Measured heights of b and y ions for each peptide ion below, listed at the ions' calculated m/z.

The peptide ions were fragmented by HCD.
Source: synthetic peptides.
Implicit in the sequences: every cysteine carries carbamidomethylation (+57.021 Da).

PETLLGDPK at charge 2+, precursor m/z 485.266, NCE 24
147.1128	4	y1
227.1026	17	b2
244.1656	100	y2
328.1503	8	b3
359.1925	1	y3
416.2140	5	y4
441.2344	6	b4
529.2980	6	y5
554.3184	7	b5
611.3399	1	b6
642.3821	4	y6
726.3668	48	b7
743.4298	20	y7
872.4724	8	y8

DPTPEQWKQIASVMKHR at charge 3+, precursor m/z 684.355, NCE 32
175.1190	27	y1
213.0870	31	b2
312.1779	9	y2
314.1347	35	b3
379.2105	4	y6 2+
414.7291	4	y7 2+
440.2728	8	y3
555.7643	3	b9 2+
571.3133	23	y4
599.3479	8	y10 2+
670.3817	11	y5
692.3875	9	y11 2+
756.4168	9	y12 2+
757.4138	36	y6
820.9381	10	y13 2+
828.4509	42	y7
869.4645	100	y14 2+
919.9883	16	y15 2+
941.5349	18	y8
1069.5935	16	y9
1110.5215	3	b9
1197.6885	5	y10

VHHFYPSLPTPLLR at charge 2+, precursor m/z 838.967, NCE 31
175.1190	11	y1
237.1346	27	b2
374.1935	48	b3
497.3082	2	y9 2+
498.3398	2	y4
521.2619	21	b4
578.8398	2	y10 2+
684.3253	21	b5
696.4403	14	y6
720.9036	58	y12 2+
789.4330	14	y13 2+
896.5564	2	y8
981.4941	2	b8
993.6091	100	y9
1156.6725	62	y10
1303.7408	50	y11
1440.7998	18	y12

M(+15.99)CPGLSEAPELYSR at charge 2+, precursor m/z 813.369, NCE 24
175.1190	2	y1
262.1510	6	y2
308.0733	71	b2
405.1261	3	b3
425.2143	8	y3
462.1476	8	b4
538.2984	4	y4
575.2316	19	b5
659.8355	98	y12 2+
662.2637	6	b6
667.3409	1	y5
739.8508	8	y13 2+
764.3937	37	y6
791.3062	5	b7
835.4308	20	y7
862.3433	12	b8
964.4734	17	y8
1051.5055	53	y9
1088.4387	1	b10
1164.5895	6	y10
1201.5228	2	b11
1221.6110	5	y11
1318.6637	100	y12
1364.5861	1	b12
1478.6945	1	y13

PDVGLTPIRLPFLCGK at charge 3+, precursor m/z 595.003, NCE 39
147.1128	24	y1
204.1343	35	y2
213.0870	100	b2
312.1554	10	b3
364.1649	47	y3
369.1768	6	b4
477.2490	14	y4
552.3234	2	y9 2+
600.8497	22	y10 2+
624.3174	3	y5
651.3735	14	y11 2+
710.4216	5	b13 2+
721.3702	16	y6
736.4263	16	y13 2+
785.9605	7	y14 2+
834.4542	4	y7
843.4740	6	y15 2+
990.5554	4	y8
1200.6921	30	y10
1301.7399	6	y11
1471.8453	3	y13

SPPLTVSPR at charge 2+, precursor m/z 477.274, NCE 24
175.1190	1	y1
185.0921	43	b2
272.1717	1	y2
280.1635	1	y5 2+
282.1448	6	b3
336.7056	1	y6 2+
359.2037	6	y3
385.2320	30	y7 2+
395.2289	5	b4
433.7584	45	y8 2+
458.2722	7	y4
496.2766	2	b5
559.3198	19	y5
595.3450	1	b6
672.4039	10	y6
682.3770	1	b7
769.4567	100	y7
866.5094	1	y8

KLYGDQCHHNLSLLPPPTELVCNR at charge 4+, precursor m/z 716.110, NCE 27
175.1190	3	y1
449.1925	9	y3
485.2262	5	b12 3+
494.7477	5	y8 2+
522.9209	6	b13 3+
543.2740	19	y9 2+
548.2609	15	y4
560.6156	8	b14 3+
591.8004	61	y10 2+
592.9665	9	b15 3+
627.2776	2	b10 2+
661.3450	8	y5
683.8197	8	b11 2+
705.3566	4	b6
727.3357	15	b12 2+
783.8777	46	b13 2+
790.3876	7	y6
840.4197	100	b14 2+
888.9462	4	b15 2+
891.4353	8	y7
988.4880	22	y8
1085.5408	12	y9
1182.5936	5	y10